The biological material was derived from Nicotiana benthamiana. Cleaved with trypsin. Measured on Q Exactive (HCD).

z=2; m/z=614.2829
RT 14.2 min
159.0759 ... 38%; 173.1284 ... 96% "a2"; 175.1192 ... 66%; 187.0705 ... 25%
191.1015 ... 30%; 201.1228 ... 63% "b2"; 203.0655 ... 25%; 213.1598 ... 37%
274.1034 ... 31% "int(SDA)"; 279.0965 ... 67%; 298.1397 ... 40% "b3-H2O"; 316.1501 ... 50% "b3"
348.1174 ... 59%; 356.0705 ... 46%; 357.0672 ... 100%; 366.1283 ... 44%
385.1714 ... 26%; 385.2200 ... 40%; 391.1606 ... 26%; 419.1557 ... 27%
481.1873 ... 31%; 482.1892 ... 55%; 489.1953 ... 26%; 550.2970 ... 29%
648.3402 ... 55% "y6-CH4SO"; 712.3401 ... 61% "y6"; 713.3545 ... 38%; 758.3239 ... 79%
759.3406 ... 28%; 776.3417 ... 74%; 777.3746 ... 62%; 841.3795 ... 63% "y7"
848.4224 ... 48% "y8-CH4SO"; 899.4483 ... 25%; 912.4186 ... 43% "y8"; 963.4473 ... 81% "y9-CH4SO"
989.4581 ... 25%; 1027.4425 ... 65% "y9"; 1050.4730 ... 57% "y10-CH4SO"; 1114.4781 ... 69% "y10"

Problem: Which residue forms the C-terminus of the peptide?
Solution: The residue is lysine (K).

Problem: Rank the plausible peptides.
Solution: LSDAESM(ox)M(ox)ALK
Match probability: 0.99
Also possible: none found